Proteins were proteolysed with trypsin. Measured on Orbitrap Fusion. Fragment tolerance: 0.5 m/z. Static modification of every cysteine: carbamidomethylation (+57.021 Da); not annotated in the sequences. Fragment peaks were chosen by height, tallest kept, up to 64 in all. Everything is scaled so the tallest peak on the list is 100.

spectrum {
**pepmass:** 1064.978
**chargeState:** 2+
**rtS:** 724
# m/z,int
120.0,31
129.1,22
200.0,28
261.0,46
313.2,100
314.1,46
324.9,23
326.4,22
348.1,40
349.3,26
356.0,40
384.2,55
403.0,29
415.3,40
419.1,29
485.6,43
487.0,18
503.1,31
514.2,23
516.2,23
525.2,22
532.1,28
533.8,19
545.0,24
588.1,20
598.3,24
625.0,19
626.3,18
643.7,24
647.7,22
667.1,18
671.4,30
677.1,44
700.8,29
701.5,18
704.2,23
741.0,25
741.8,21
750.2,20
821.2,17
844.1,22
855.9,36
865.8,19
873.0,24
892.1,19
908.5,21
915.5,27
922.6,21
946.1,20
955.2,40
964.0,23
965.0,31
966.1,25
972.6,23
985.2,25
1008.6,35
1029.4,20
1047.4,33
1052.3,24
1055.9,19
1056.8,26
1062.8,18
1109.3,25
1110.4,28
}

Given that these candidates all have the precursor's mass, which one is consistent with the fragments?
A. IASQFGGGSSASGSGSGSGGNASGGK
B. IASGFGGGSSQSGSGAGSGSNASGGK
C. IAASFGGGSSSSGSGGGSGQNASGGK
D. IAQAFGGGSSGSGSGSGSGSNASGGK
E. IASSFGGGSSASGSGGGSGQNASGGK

D

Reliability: 0.99
Peak annotations:
b3 313.2
b4 384.2
y3 261.0
y8 677.1
y4 348.1
y25(2+) 1008.6
imm(F) 120.0
y5 419.1
b11-18 915.5
y14 1109.3
y13 1052.3
y6-17 516.2
b5-17 514.2
y1-18 129.1
y11 908.5
b6 588.1
prec-18(2+) 1055.9
y10 821.2